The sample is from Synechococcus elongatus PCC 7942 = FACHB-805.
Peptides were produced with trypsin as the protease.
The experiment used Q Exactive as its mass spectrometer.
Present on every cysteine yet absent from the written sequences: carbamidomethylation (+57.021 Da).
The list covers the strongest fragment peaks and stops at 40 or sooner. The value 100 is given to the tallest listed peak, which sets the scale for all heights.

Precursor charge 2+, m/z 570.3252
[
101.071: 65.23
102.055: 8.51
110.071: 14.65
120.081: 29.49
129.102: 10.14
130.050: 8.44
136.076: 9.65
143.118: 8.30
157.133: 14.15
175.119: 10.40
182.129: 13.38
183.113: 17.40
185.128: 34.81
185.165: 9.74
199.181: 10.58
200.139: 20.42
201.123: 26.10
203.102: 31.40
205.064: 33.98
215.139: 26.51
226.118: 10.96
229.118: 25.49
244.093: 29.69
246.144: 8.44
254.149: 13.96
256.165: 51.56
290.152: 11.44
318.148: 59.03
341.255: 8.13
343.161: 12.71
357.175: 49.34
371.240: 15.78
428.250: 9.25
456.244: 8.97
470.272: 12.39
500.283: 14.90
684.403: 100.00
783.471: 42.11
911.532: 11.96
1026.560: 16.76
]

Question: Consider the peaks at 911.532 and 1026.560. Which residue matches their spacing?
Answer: Peak-to-peak difference 115.028; matches aspartate (D), residue mass 115.027.

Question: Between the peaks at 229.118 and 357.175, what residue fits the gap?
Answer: gap=128.057; residue=glutamine (Q); residue mass=128.059

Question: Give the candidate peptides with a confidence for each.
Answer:
1) IDQVIAERPV (prob. 99%)

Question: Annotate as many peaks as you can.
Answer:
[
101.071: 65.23 imm. Q
102.055: 8.51 imm. E
110.071: 14.65 n/a
120.081: 29.49 n/a
129.102: 10.14 n/a
130.050: 8.44 n/a
136.076: 9.65 n/a
143.118: 8.30 n/a
157.133: 14.15 n/a
175.119: 10.40 n/a
182.129: 13.38 n/a
183.113: 17.40 n/a
185.128: 34.81 n/a
185.165: 9.74 n/a
199.181: 10.58 n/a
200.139: 20.42 n/a
201.123: 26.10 a2
203.102: 31.40 n/a
205.064: 33.98 n/a
215.139: 26.51 y2
226.118: 10.96 n/a
229.118: 25.49 b2
244.093: 29.69 n/a
246.144: 8.44 n/a
254.149: 13.96 n/a
256.165: 51.56 n/a
290.152: 11.44 n/a
318.148: 59.03 n/a
341.255: 8.13 n/a
343.161: 12.71 internal DQV
357.175: 49.34 b3
371.240: 15.78 y3
428.250: 9.25 a4
456.244: 8.97 b4
470.272: 12.39 internal IAER
500.283: 14.90 y4
684.403: 100.00 y6
783.471: 42.11 y7
911.532: 11.96 y8
1026.560: 16.76 y9
]

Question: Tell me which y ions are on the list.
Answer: y2, y3, y4, y6, y7, y8 and y9.

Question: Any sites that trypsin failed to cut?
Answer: No missed cleavages.

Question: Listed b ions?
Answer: b2, b3 and b4.

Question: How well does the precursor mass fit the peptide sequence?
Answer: The calculated value is m/z 570.3246, and the resulting error is +1.1 ppm.